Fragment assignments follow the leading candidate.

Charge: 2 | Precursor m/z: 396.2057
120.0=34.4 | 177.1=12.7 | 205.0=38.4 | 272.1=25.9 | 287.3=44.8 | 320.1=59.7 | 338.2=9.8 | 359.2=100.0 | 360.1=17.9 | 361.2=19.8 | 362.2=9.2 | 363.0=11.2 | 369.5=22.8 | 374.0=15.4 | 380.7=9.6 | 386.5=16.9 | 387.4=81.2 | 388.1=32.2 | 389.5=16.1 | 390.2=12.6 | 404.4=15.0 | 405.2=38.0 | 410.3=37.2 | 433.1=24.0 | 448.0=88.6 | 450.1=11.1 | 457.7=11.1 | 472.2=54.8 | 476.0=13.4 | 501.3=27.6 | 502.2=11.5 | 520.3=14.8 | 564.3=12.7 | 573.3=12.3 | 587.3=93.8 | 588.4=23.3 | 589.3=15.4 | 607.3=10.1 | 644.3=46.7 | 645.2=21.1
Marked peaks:
y2 +PR	272.1
y3 +S	359.2
y4 +L	472.2
y5 +D	587.3
y6 +G	644.3
b2 +FG	205.0
b3 +D	320.1
b4 +L	433.1
b5 +S	520.3
a2	177.1
p-H2O++	387.4
p-NH3++	388.1
y3 iso1	360.1
y5 iso1	588.4
y6 iso1	645.2
Matches:
1. FGDLSPR: very likely, 95%
Matched intensity: 55%
Backbone bonds with an ion: 5 of 6
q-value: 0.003
Observed mass: 790.397 Da
Order not fixed by the main ion series: P6-R7

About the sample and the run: Digestion enzyme: trypsin. Dissociation method: CID. Fragment m/z values are accurate only to about 0.5.